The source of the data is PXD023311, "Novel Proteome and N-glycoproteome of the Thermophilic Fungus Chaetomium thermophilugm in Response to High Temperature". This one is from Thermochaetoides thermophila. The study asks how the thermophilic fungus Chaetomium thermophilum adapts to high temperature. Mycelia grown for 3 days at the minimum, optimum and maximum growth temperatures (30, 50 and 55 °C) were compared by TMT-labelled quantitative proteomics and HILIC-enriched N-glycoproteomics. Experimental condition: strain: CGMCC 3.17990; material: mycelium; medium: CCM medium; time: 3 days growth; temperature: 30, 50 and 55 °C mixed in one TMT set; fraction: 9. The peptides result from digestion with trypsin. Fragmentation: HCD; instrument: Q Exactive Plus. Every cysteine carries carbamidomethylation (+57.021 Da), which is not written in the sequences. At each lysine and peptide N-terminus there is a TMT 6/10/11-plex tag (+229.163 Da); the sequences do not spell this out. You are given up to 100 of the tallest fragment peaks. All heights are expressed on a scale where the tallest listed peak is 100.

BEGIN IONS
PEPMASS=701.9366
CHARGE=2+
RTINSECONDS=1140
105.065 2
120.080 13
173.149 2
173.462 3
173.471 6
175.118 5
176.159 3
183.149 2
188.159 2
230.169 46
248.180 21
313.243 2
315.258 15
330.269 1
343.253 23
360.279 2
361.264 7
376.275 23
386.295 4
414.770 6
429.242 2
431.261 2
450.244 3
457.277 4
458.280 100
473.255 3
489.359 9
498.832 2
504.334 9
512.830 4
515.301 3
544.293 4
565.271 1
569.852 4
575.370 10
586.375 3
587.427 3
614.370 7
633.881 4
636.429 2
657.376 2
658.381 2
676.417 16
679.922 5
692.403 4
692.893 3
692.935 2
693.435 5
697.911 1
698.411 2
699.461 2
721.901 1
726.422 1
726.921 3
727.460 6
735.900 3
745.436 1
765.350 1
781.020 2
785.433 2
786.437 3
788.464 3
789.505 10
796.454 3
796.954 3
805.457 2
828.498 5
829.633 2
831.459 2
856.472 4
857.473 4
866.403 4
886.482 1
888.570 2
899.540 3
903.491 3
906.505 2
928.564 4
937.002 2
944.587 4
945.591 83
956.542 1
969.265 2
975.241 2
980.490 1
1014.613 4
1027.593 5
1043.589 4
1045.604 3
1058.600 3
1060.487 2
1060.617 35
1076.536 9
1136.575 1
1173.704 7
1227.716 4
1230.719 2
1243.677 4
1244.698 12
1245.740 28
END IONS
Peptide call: IN[Deamidated]GVITAQK (very strong, 99%)
PTMs: deamidation on N2
Elemental formula: C57[13C]8H113N13[15N]2O18
Mass error: -0.8 ppm
Explained intensity: 59%
Backbone bonds with an ion: 8 of 8
Source protein: ATP phosphoribosyltransferase (CTHT_0059680, G0SET9)
Protein positions: 256-264
Residues the ladder does not order: none
Assignments:
- cleaved tag, 230.169
- a1, 315.258
- b1, 343.253
- y1, 376.275
- b2, 458.280
- y2, 504.334
- b3, 515.301
- y3, 575.370
- a4, 586.375
- b4, 614.370
- y4, 676.417
- prec-H2O^2, 692.935
- a5, 699.461
- b5, 727.460
- y5, 789.505
- b6, 828.498
- y6, 888.570
- b7, 899.540
- y7-NH3, 928.564
- y7, 945.591
- b8, 1027.593
- y8-NH3, 1043.589
- y8, 1060.617